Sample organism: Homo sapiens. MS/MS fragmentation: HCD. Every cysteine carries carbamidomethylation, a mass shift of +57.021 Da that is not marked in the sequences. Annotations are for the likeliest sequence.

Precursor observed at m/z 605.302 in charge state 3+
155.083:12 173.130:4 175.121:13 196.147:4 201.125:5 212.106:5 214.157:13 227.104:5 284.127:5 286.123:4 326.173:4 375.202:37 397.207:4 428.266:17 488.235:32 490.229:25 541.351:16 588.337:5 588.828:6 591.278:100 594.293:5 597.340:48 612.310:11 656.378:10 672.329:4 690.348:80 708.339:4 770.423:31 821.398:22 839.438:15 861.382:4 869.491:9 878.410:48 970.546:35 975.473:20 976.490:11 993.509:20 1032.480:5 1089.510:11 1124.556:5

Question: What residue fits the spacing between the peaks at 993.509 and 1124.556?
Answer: Peak-to-peak difference 131.047; matches methionine (M), residue mass 131.040.

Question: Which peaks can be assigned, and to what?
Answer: internal-GP = 155.083, internal-VT-CO = 173.130, y1 = 175.121, internal-VT = 201.125, internal-GGP = 212.106, internal-PE = 227.104, internal-GPE = 284.127, internal-PGM = 286.123, y3 = 375.202, b4 = 397.207, y9^2 = 488.235, y4 = 490.229, y5 = 591.278, b6-H2O = 594.293, b6 = 612.310, y6-H2O = 672.329, y6 = 690.348, y7 = 821.398, b9 = 839.438, y8-NH3 = 861.382, y8 = 878.410, y9 = 975.473, b11-NH3 = 976.490, b11 = 993.509, y10 = 1032.480, y11 = 1089.510, b12 = 1124.556

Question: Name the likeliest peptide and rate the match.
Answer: LGPESQLGGPGMVTDAER (confidence 0.99)

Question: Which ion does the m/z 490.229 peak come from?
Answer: The annotation at m/z 490.229 is y4, which stands for the last 4 residues (DAER), charge 1+.